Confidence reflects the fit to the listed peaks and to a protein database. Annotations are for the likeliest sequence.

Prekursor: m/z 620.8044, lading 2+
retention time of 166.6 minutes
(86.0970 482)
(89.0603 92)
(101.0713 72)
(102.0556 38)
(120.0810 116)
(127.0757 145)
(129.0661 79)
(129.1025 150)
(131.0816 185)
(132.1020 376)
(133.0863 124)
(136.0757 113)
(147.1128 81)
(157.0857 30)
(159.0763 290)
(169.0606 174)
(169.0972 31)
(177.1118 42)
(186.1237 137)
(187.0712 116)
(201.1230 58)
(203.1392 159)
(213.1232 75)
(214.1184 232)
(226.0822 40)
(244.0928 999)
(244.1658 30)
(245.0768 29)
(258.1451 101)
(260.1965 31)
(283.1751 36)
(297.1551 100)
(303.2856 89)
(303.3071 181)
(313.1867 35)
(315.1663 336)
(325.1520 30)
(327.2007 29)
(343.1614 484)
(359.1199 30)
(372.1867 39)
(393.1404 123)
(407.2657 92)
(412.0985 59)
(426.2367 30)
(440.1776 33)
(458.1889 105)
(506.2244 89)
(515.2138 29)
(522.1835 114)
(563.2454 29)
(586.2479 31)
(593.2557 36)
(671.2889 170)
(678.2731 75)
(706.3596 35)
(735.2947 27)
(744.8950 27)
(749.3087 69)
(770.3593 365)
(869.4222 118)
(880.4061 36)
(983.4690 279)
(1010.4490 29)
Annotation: 86.0970 = Imm-L/I | 120.0810 = Imm-F | 129.1025 = y1-18 | 131.0816 = a2 | 147.1128 = y1 | 159.0763 = b2 | 258.1451 = b3 | 260.1965 = y2 | 313.1867 = internal-VNV | 372.1867 = b4 | 407.2657 = y3 | 412.0985 = internal-C[Methylthio]DF | 671.2889 = y5 | 770.3593 = y6 | 869.4222 = y7 | 983.4690 = y8
Proposed sequence: SAVNVVC[Methylthio]DFLK
Confidence: firm
Molecular formula: C54H89N13O16S2 | Monoisotopic mass: 1239.5992 Da | Mass error: -4.0 ppm | Bond coverage: 8 of 10 | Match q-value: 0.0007 | Precursor neutral mass: 1239.594 Da

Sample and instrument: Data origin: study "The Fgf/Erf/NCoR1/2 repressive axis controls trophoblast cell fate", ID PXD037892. Sample: Mus musculus. The sample: strain: TSGFP trophoblast stem cell line; material: trophoblast stem cells; genotype: Tbl1x-3xFlag overexpression; treatment: PD0325901; dose: 3 µM; extract: anti-FLAG co-immunoprecipitation of nuclear extract, on-bead digest; method: Q Exactive HF. Proteolysis was carried out with trypsin. Fragmented by HCD.